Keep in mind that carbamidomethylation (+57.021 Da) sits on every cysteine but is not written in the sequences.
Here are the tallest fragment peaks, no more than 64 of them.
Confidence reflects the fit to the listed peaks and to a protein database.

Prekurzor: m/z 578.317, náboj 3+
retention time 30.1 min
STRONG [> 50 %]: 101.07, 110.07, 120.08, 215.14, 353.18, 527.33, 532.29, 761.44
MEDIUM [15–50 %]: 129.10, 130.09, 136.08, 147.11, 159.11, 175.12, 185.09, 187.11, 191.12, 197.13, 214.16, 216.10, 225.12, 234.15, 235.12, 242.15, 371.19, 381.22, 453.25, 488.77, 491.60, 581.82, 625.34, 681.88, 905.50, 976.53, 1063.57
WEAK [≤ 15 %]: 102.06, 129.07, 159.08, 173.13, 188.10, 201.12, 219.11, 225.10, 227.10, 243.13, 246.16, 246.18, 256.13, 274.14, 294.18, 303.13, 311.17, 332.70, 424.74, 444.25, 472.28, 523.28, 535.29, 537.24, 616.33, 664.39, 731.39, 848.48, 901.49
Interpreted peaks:
175.12: y(1)+ +R
246.16: y(2)+ +A
527.33: y(5)+ +PAI
664.39: y(6)+ +H
332.70: y(6)++
761.44: y(7)+ +P
381.22: y(7)++
848.48: y(8)+ +S
424.74: y(8)++
905.50: y(9)+ +G
453.25: y(9)++
976.53: y(10)+ +A
488.77: y(10)++
1063.57: y(11)+ +S
532.29: y(11)++
581.82: y(12)++ +V
625.34: y(13)++ +S
681.88: y(14)++ +L
243.13: b(2)+ +EL
371.19: b(3)+ +Q
444.25: y(9)-H2O++
523.28: y(11)-H2O++
616.33: y(13)-H2O++
225.12: b(2)-H2O+
353.18: b(3)-H2O+
102.06: a(1)+
215.14: a(2)+
129.07: AG internal
159.08: SA internal
159.11: SV-CO internal
173.13: LS-CO internal
185.09: SP internal
187.11: SV internal
201.12: LS internal
214.16: LQ-CO internal
216.10: SAG internal
235.12: PH internal
242.15: LQ internal
256.13: SVS-H2O internal
274.14: SVS internal
303.13: SAGS internal
101.07: imm(Q)
110.07: imm(H)
Interpretation: ELQLSVSAGSPHPAIAR
How sure: very strong, 99%
Formula: C75H125N23O24
Matched intensity: 74%
Precursor neutral mass: 1731.929 Da

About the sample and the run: The biological source of the sample is Homo sapiens. The data were collected using HCD fragmentation.